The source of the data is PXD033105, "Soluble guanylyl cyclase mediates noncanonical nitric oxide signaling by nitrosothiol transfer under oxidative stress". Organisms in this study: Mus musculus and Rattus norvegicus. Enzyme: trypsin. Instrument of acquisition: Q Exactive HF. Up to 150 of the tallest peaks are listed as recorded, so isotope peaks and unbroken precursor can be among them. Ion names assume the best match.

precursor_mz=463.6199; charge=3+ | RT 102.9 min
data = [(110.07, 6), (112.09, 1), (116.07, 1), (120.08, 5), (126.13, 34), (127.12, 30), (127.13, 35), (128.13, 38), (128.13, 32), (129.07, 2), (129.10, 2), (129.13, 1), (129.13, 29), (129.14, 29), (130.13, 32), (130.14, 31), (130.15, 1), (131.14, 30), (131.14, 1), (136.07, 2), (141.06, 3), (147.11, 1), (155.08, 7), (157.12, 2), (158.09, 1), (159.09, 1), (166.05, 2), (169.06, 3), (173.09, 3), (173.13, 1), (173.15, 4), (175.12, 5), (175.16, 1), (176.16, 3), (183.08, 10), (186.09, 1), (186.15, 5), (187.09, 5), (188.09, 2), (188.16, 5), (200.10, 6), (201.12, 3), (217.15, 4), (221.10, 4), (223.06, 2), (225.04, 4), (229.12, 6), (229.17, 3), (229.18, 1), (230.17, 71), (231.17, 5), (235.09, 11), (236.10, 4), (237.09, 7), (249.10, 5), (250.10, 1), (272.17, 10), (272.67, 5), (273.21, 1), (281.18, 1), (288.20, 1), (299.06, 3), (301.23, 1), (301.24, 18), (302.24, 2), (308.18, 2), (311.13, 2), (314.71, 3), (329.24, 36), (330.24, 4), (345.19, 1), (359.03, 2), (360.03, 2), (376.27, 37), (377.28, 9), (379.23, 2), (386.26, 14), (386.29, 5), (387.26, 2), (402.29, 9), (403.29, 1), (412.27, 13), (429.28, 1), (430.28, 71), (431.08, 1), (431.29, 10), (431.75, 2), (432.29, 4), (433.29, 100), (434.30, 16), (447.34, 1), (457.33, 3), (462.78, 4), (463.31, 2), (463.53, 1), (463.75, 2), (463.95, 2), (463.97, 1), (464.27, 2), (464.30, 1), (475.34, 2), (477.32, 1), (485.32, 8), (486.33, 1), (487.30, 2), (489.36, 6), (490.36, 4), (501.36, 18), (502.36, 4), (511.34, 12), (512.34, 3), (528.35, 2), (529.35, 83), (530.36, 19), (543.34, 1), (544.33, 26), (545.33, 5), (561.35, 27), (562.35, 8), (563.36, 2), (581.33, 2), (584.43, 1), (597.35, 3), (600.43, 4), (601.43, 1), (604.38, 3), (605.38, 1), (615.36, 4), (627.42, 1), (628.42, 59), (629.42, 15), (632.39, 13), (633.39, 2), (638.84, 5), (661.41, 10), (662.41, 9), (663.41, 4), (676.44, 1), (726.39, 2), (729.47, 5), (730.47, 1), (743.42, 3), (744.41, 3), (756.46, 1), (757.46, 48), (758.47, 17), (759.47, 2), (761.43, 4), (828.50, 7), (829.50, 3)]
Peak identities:
mz,ion
126.13,reporter
127.12,reporter
127.13,reporter
128.13,reporter
128.13,reporter
129.13,reporter
129.13,reporter
129.14,reporter
130.13,reporter
130.14,reporter
130.15,reporter
131.14,reporter
131.14,reporter
158.09,internal-QG-CO
173.13,internal-TV-CO
186.09,internal-QG
200.10,internal-AQ
201.12,internal-TV
217.15,y2^2
229.12,internal-VE
230.17,whole tag
231.17,whole tag+i
272.67,y3-NH3^2
281.18,y3^2
301.24,a1
302.24,a1+i
308.18,y4-NH3^2
329.24,b1
330.24,b1+i
376.27,y1
377.28,y1+i
402.29,a2
403.29,a2+i
412.27,b2-H2O
430.28,b2
431.29,b2+i
432.29,b2+2i
433.29,y2
434.30,y2+i
501.36,a3
502.36,a3+i
511.34,b3-H2O
512.34,b3-H2O+i
529.35,b3
530.36,b3+i
543.34,y3-H2O
544.33,y3-NH3
545.33,y3-NH3+i
561.35,y3
562.35,y3+i
563.36,y3+2i
600.43,a4
601.43,a4+i
615.36,y4-NH3
628.42,b4
629.42,b4+i
632.39,y4
633.39,y4+i
729.47,a5
730.47,a5+i
743.42,y5-H2O
757.46,b5
758.47,b5+i
759.47,b5+2i
761.43,y5
828.50,b6
829.50,b6+i
What it could be:
- [+229.1629]-VTVVEAQGK[+229.1629] (firm, 99%)
Modifications: a TMT 6/10/11-plex tag on the N-terminus and a TMT 6/10/11-plex tag on K9
Chemical formula: C56[13C]8H111N13[15N]2O18
Mass error: -4.5 ppm
Intensity explained: 81%
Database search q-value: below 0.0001
Order taken from the database: none